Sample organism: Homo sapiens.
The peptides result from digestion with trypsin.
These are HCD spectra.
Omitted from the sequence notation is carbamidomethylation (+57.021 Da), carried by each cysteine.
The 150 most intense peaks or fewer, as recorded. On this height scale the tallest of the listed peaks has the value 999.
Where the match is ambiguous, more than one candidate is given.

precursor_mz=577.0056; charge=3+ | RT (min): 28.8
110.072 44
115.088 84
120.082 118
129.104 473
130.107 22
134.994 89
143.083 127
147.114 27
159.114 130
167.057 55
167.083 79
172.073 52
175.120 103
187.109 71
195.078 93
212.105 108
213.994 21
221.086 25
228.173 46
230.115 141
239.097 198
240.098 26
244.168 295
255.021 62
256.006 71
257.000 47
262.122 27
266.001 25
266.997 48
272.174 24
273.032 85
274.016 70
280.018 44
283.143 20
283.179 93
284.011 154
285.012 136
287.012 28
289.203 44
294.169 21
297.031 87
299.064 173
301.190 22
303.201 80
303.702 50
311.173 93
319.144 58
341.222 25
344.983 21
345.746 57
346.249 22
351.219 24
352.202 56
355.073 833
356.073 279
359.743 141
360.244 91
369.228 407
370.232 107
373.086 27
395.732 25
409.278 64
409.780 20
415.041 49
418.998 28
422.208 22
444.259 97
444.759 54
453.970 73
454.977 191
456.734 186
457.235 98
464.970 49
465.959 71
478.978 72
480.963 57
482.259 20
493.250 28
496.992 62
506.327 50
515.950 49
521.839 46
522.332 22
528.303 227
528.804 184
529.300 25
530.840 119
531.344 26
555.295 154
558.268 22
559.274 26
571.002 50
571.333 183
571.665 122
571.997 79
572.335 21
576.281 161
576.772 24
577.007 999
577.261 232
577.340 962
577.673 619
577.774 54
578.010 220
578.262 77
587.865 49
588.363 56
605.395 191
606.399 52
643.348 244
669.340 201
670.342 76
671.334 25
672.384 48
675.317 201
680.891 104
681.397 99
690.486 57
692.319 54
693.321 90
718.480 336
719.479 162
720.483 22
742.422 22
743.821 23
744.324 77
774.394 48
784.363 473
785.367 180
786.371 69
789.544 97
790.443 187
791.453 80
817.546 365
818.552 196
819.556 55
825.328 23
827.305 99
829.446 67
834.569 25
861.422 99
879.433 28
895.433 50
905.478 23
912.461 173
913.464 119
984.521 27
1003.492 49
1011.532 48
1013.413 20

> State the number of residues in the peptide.
It has 15 residues.

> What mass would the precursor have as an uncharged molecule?
1727.995 Da, obtained as 3 × (m/z − 1.00728).

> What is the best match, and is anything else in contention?
* HRLVVLVKDNGEPPR, probability 99%

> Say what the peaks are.
110.072 immonium H, 175.120 y1, 272.174 y2, 294.169 b2, 303.201 b5++, 303.702 b5++ isotope, 351.219 y3-H2O, 352.202 y3-NH3, 359.743 b6++, 360.244 b6++ isotope, 369.228 y3, 370.232 y3 isotope, 409.278 b7++, 409.780 b7++ isotope, 456.734 y8++, 457.235 y8++ isotope, 506.327 b4, 521.839 b9-H2O++, 522.332 b9-NH3++, 530.840 b9++, 531.344 b9++ isotope, 555.295 y5, 571.002 prec-H2O+++, 571.333 prec-NH3+++, 571.665 prec-NH3+++ isotope, 571.997 prec-NH3+++ 2nd isotope, 572.335 prec-NH3+++ 3rd isotope, 577.007 prec+++, 577.340 prec+++ isotope, 577.673 prec+++ 2nd isotope, 578.010 prec+++ 3rd isotope, 587.865 b10++, 588.363 b5-NH3, 605.395 b5, 606.399 b5 isotope, 669.340 y6, 670.342 y6 isotope, 672.384 b12-NH3++, 680.891 b12++, 681.397 b12++ isotope, 690.486 a6, 718.480 b6, 719.479 b6 isotope, 720.483 b6 2nd isotope, 784.363 y7, 785.367 y7 isotope, 786.371 y7 2nd isotope, 817.546 b7, 818.552 b7 isotope, 819.556 b7 2nd isotope, 895.433 y8-NH3, 912.461 y8, 913.464 y8 isotope, 1011.532 y9

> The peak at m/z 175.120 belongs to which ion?
m/z: 175.120 | Ion: y1 | Description: the last residue (R), charge 1+